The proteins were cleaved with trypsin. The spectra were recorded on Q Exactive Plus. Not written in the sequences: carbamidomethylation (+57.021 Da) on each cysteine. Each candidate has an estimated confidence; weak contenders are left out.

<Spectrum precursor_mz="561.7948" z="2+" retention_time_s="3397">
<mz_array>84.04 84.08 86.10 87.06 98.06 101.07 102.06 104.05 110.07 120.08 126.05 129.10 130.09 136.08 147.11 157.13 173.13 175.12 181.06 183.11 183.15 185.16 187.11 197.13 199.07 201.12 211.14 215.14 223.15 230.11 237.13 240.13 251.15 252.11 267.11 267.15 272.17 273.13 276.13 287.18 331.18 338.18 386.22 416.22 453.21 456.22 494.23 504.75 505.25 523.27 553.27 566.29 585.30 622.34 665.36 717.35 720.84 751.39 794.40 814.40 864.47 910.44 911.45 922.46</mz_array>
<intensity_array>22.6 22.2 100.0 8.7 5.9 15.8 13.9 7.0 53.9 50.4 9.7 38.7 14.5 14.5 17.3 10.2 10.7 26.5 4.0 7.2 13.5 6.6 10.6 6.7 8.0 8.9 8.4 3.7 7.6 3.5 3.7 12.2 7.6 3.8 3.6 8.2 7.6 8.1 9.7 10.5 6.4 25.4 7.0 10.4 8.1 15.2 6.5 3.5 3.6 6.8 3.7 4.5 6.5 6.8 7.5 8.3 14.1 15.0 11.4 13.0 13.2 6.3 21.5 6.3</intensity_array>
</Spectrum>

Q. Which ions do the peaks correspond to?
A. 86.10 L/I immonium, 175.12 y(1), 338.18 y(2), 84.04 E-H2O immonium, 101.07 Q immonium, 136.08 Y immonium, 102.06 E immonium, 794.40 y(6), 173.13 a(2), 201.12 b(2), 453.21 y(3), 665.36 y(5), 183.11 b(2)-H2O, 922.46 y(7), 566.29 y(4), 553.27 precursor-NH3++

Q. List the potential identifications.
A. VTQEVIDYR [secure, 99%]